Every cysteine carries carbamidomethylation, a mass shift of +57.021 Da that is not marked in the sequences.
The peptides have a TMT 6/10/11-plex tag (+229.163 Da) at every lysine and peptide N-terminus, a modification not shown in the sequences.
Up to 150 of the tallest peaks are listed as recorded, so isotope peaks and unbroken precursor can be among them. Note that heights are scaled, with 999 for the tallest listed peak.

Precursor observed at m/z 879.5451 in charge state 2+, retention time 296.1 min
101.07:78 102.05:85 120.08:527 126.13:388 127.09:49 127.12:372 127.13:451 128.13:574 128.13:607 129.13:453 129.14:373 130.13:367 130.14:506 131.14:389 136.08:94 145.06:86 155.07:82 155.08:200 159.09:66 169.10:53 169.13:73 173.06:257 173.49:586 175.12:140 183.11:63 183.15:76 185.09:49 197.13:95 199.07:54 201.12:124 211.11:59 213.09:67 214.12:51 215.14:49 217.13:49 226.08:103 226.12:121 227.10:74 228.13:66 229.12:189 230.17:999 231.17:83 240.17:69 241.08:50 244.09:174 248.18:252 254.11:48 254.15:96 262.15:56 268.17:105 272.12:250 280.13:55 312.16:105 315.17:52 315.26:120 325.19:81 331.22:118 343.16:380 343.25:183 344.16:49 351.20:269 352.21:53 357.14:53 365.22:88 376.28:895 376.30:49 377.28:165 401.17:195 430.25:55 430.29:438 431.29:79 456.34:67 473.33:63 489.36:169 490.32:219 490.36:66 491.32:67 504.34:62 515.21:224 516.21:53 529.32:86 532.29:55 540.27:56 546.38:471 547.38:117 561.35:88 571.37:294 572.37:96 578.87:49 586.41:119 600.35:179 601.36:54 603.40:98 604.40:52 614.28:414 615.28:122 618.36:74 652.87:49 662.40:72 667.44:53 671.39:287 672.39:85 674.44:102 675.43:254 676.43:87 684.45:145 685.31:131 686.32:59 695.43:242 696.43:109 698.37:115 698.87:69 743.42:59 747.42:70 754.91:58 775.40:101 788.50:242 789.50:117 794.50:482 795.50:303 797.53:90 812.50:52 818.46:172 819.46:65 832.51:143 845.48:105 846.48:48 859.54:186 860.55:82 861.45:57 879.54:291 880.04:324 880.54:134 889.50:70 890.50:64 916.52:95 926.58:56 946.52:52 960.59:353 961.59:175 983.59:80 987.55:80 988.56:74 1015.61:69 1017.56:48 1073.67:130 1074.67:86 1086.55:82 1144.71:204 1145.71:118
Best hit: LLDLLEGLTGQK
Match confidence: strong, 90%
Modified residues: only the fixed ones | Elemental formula: C74[13C]8H142N16[15N]2O23 | Mass error: +3.0 ppm | Explained intensity: 37% | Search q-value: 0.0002 | Precursor neutral mass: 1757.076 Da
Interpreted peaks:
  101.07 Imm-Q
  102.05 Imm-E
  126.13 reporter ion
  127.12 reporter ion
  127.13 reporter ion
  128.13 reporter ion
  128.13 reporter ion
  129.13 reporter ion
  129.14 reporter ion
  130.13 reporter ion
  130.14 reporter ion
  131.14 reporter ion
  230.17 tag ion
  231.17 tag ion isotope
  315.26 a1
  343.25 b1
  376.28 y1
  377.28 y1 isotope
  456.34 b2
  504.34 y2
  561.35 y3
  571.37 b3
  572.37 b3 isotope
  662.40 y4
  684.45 b4
  797.53 b5
  832.51 y6
  879.54 prec++
  880.04 prec++ isotope
  880.54 prec++ 2nd isotope
  926.58 b6
  983.59 b7
Likely also present: TVPPAVPGITFLSGGQSEEEASINLNAINK, charge 4, m/z 878.73; its peaks: b2 430.29, y2 490.32, y3 603.40, y4 674.44, b5 695.43, b6 794.50, y7 1015.61

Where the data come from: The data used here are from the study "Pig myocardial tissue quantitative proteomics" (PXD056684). Material from Sus scrofa domesticus was analysed. Experimental condition: strain: Large White; material: myocardial tissue. Enzyme: trypsin. MS2 spectra: HCD, acquired on Orbitrap Fusion.